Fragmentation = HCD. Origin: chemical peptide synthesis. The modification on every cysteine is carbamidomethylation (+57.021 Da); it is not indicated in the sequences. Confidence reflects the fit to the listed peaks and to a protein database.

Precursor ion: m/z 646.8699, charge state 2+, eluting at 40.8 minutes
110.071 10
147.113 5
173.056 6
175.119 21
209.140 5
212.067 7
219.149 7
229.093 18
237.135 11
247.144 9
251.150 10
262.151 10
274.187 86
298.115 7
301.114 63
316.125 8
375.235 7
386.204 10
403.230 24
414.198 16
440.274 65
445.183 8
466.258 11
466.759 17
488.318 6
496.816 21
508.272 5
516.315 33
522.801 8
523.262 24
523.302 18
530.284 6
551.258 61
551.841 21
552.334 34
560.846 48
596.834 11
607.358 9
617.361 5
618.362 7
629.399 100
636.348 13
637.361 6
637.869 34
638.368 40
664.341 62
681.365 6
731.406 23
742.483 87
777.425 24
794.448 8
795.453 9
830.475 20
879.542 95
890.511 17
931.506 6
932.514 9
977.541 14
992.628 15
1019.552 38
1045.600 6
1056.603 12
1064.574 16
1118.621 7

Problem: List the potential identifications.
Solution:
#1 GDQLHILLEVR	0.99

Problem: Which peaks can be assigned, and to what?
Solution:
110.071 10 Imm-H
147.113 5 ?
173.056 6 b2
175.119 21 y1
209.140 5 ?
212.067 7 ?
219.149 7 ?
229.093 18 ?
237.135 11 ?
247.144 9 ?
251.150 10 int(LH)
262.151 10 ?
274.187 86 y2
298.115 7 ?
301.114 63 b3
316.125 8 ?
375.235 7 ?
386.204 10 y3-NH3
403.230 24 y3
414.198 16 b4
440.274 65 y7^2
445.183 8 ?
466.258 11 ?
466.759 17 ?
488.318 6 ?
496.816 21 y8^2
508.272 5 ?
516.315 33 y4
522.801 8 ?
523.262 24 a5
523.302 18 ?
530.284 6 ?
551.258 61 b5
551.841 21 y9-H2O^2
552.334 34 y9-NH3^2
560.846 48 y9^2
596.834 11 ?
607.358 9 ?
617.361 5 ?
618.362 7 y10^2
629.399 100 y5
636.348 13 a6
637.361 6 ?
637.869 34 precursor-H2O^2
638.368 40 precursor-H2O^2+i
664.341 62 b6
681.365 6 ?
731.406 23 ?
742.483 87 y6
777.425 24 b7
794.448 8 ?
795.453 9 ?
830.475 20 ?
879.542 95 y7
890.511 17 b8
931.506 6 ?
932.514 9 ?
977.541 14 ?
992.628 15 y8
1019.552 38 b9
1045.600 6 ?
1056.603 12 ?
1064.574 16 ?
1118.621 7 b10

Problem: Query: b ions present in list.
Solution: b2, b3, b4, b5, b6, b7, b8, b9 and b10.

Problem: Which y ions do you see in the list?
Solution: y1, y2, y3, y4, y5, y6, y7, y8, y9 and y10.

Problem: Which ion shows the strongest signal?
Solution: Peak m/z 629.399 -> y5: the last 5 residues (LLEVR), charge 1+.

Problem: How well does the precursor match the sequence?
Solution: theoretical_mz=646.8697; error=+0.3 ppm.